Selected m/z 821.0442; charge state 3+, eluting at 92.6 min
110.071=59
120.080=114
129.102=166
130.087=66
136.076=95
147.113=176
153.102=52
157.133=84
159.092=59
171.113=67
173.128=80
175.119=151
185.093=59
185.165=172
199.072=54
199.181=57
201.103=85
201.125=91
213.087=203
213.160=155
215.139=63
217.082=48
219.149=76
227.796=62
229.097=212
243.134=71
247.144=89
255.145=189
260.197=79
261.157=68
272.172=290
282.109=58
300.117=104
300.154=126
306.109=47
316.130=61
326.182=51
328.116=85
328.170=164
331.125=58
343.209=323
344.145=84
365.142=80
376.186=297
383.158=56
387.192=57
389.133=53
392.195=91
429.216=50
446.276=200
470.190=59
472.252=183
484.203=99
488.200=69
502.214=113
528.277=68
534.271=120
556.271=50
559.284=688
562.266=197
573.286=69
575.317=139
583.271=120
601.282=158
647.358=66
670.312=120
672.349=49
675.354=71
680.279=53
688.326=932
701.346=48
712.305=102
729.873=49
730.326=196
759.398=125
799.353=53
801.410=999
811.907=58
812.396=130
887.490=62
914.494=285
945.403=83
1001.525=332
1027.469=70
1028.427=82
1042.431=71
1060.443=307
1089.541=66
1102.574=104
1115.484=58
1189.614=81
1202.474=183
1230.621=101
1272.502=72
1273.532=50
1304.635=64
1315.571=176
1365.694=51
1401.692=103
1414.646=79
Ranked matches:
1. LGSEDVESQDPDSTSLLESEAPR [very high]
Modified residues: none; Chemical formula: C100H161N27O45; Monoisotopic mass: 2460.1140 Da; Precursor error: -1.3 ppm; Organism: Mus musculus; Order taken from the database: L1-G2, S3-D5, S8-D10
Fragment assignments: 175.119 y1, 272.172 y2, 343.209 y3, 472.252 y4, 559.284 y5, 688.326 y6, 801.410 y7, 914.494 y8, 1001.525 y9, 1102.574 y10, 1189.614 y11, 1304.635 y12, 1401.692 y13, 701.346 y13^2, 171.113 b2, 502.214 b5, 601.282 b6, 730.326 b7, 1060.443 b10, 255.145 y2-17, 326.182 y3-17, 670.312 y6-18, 153.102 b2-18, 484.203 b5-18, 583.271 b6-18, 799.353 b8-18, 1042.431 b10-18, 573.286 a6, 173.128 SL-28 internal, 185.093 DP-28 internal, 199.072 SE-18 internal, 201.125 SL internal, 213.087 DP internal, 215.139 LE-28 internal, 217.082 SE internal, 243.134 LE internal, 282.109 PDS-18 internal, 300.117 PDS internal, 328.116 DPD internal, 331.125 SQD internal, 344.145 EDV internal, 389.133 GSED internal, 488.200 PDSTS internal

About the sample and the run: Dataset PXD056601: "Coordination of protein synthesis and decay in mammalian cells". This sample is of Mus musculus origin. Proteins were proteolysed with trypsin. Tandem mass spectra were obtained on Orbitrap Exploris 480 by means of HCD fragmentation.